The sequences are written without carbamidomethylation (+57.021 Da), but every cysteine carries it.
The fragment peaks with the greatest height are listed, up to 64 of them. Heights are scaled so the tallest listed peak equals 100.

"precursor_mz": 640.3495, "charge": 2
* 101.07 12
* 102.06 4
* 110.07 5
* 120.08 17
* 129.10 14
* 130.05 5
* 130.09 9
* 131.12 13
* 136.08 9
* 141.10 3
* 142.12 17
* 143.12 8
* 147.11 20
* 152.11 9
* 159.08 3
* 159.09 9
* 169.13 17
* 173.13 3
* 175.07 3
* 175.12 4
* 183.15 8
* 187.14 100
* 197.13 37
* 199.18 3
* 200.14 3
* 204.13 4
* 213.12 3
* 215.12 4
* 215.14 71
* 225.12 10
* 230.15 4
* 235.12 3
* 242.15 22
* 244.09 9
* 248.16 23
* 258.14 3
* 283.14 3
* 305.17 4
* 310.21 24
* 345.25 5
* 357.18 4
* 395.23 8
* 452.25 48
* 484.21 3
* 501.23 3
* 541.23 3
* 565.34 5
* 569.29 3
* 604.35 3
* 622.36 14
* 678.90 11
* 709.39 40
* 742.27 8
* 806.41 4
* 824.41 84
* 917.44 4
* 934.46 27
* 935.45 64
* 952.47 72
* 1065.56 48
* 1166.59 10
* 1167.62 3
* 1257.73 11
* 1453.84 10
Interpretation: LTIQDSGIGFTK
Conf.: 0.99
Other possibilities: none found
Modifications: none | Elemental formula: C57H94N14O19 | Calculated mass: 1278.6820 Da | Explained intensity: 77% | Bond coverage: 10 of 11 | Precursor neutral mass: 1278.684 Da | Termini: one end was not made by the enzyme | Order taken from the database: L1-T2
Ions assigned: 101.07 is Q immonium, 120.08 is F immonium, 129.10 is y1-H2O, 130.09 is y1-NH3, 147.11 is y1, 187.14 is a2, 197.13 is b2-H2O, 215.14 is b2, 230.15 is y2-H2O, 242.15 is int IQ, 244.09 is int QD, 248.16 is y2, 258.14 is int SGI, 310.21 is b3-H2O, 357.18 is int IQD, 395.23 is y3, 452.25 is y4, 565.34 is y5, 604.35 is y6-H2O, 622.36 is y6, 709.39 is y7, 806.41 is y8-H2O, 824.41 is y8, 934.46 is y9-H2O, 935.45 is y9-NH3, 952.47 is y9, 1065.56 is y10

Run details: Sample from Verticillium dahliae JR2. The protein sample was treated with trypsin for digestion. Measured on Q Exactive HF. Fragment peaks have been charge-reduced to 1+ wherever their charge could be determined.